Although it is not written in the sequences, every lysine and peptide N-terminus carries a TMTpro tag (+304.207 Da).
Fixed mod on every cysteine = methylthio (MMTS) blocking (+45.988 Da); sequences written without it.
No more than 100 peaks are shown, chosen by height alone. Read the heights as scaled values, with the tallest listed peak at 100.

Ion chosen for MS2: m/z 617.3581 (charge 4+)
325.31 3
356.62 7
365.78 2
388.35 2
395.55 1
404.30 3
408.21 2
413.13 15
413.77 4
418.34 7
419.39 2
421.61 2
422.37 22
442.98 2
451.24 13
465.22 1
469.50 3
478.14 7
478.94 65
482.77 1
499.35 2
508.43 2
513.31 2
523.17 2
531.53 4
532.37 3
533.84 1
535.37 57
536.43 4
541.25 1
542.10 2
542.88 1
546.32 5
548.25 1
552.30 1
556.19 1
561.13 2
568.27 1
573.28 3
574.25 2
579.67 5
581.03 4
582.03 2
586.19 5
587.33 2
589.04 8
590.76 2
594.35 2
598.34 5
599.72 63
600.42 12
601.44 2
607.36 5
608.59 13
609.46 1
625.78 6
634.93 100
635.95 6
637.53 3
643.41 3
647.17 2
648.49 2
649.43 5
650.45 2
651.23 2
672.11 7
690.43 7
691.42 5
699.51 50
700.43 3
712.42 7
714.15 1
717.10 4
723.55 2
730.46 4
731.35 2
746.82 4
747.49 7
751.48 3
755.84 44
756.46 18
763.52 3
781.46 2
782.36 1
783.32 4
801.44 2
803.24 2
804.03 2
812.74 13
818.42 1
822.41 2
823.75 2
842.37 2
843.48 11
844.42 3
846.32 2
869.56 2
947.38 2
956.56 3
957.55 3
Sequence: LPGASLLLEPSSLTANM(+15.99)K
Est. probability: 99%
Modifications: oxidation on M17
Elemental formula: C97[13C]14H190N22[15N]4O33S
Error: -1.1 ppm
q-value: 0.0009
Protein match: ALK tyrosine kinase receptor (ALK, Q9UM73)
Protein positions: 1550-1567
Taxon: Homo sapiens
Neutral mass: 2465.403 Da
Stretches of unproven order: P2-A4, P10-N16
Fragment annotation:
ion	m/z
y9(2+)	634.93
b7(2+)	478.94
b9(2+)	599.72
b8(2+)	535.37
y10(2+)	699.51
y11(2+)	755.84
b6(2+)	422.37
y12(2+)	812.74
y1	451.24
b6	843.48
b1	418.34
y2	598.34
b5	730.46
b4	643.41
b7	956.56
b6 iso1	844.42
b5 iso1	731.35
b1 iso1	419.39

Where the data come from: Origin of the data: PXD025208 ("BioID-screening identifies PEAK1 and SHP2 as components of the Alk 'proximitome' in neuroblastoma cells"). Derived from Homo sapiens. Experimental condition: strain: neuroblastoma cell line expressing inducible ALK-BirA*; material: cells; extract: streptavidin pull-down of biotinylated proteins. Digestion was done with trypsin. These are CID spectra acquired on Orbitrap Fusion Lumos. Fragment tolerance: 0.5 m/z.